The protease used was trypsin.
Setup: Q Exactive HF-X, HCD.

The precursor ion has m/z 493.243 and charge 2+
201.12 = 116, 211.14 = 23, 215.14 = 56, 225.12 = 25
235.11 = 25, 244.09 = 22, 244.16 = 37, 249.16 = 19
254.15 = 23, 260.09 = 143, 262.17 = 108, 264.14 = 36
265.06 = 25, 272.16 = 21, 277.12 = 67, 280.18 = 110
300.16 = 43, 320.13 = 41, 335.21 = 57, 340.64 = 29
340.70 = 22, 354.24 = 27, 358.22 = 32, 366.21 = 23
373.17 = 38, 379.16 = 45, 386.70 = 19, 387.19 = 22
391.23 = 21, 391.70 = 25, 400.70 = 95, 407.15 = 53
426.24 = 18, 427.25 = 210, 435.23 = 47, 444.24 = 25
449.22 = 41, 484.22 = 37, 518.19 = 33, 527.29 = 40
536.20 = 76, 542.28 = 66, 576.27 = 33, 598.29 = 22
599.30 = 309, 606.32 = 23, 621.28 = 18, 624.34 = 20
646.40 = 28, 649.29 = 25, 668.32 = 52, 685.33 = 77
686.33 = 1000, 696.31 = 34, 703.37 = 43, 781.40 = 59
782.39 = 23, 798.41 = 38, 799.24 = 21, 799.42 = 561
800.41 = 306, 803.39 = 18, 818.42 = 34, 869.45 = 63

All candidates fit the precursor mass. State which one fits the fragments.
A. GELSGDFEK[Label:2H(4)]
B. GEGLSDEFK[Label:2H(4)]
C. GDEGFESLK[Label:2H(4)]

Choice A, GELSGDFEK[Label:2H(4)]. How many b and y ions does each candidate match? 8 for A, 4 for B and 0 for C.

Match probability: 99%
Annotated peaks: LS internal 201.12; SGD internal 260.09; y2-H2O 262.17; a3 272.16; FE internal 277.12; y2 280.18; b3 300.16; GDF internal 320.13; LSGD internal 373.17; b4 387.19; y7-NH3 2+ 391.70; SGDF internal 407.15; y3 427.25; y4 542.28; y5 599.30; y6-H2O 668.32; y6 686.33; y7-H2O 781.40; y7-NH3 782.39; y7 799.42